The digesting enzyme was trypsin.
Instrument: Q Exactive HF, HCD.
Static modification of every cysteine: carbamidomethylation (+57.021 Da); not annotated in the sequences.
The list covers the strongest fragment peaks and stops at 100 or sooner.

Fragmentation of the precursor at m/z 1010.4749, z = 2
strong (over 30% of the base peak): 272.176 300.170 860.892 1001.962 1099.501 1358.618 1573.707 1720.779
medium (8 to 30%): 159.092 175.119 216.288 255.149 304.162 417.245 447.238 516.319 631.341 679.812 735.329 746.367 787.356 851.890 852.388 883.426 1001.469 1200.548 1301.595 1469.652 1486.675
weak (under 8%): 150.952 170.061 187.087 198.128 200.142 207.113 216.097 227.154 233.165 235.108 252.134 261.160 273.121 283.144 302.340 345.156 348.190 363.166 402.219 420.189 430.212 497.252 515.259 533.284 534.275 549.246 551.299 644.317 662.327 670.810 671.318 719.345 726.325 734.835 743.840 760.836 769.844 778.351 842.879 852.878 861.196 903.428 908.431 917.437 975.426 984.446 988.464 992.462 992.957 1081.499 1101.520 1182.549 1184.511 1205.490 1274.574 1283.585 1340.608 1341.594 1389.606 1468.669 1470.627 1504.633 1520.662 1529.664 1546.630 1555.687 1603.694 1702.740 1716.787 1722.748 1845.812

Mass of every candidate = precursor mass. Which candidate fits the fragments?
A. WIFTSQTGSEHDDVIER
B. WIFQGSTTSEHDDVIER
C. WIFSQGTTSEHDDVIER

Select C (WIFSQGTTSEHDDVIER).

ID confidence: very strong
Fragment annotation: 159.092 imm W; 175.119 y1; 207.113 internal FS-CO; 216.097 internal SQ; 233.165 internal IF-CO; 235.108 internal FS; 261.160 internal IF; 272.176 a2; 273.121 internal SQG; 300.170 b2; 304.162 y2; 345.156 internal FSQ-H2O; 348.190 internal IFS; 363.166 internal FSQ; 417.245 y3; 420.189 internal FSQG; 447.238 b3; 516.319 y4; 534.275 b4; 631.341 y5; 644.317 b5-H2O; 662.327 b5; 670.810 y12-H2O(2+); 671.318 y12-H2O(2+) 13C; 679.812 y12(2+); 719.345 b6; 734.835 y13-H2O(2+); 735.329 y13-NH3(2+); 743.840 y13(2+); 746.367 y6; 778.351 y14-H2O(2+); 787.356 y14(2+); 851.890 y15-H2O(2+); 852.388 y15-H2O(2+) 13C; 860.892 y15(2+); 883.426 y7; 903.428 b8-H2O; 908.431 y16-H2O(2+); 917.437 y16(2+); 1001.469 p-H2O(2+); 1001.962 p-NH3(2+); 1081.499 y9-H2O; 1099.501 y9; 1200.548 y10; 1274.574 b11; 1283.585 y11-H2O; 1301.595 y11; 1340.608 y12-H2O; 1341.594 y12-NH3; 1358.618 y12; 1389.606 b12; 1468.669 y13-H2O; 1469.652 y13-NH3; 1486.675 y13; 1504.633 b13; 1555.687 y14-H2O; 1573.707 y14; 1603.694 b14; 1716.787 b15; 1720.779 y15; 1845.812 b16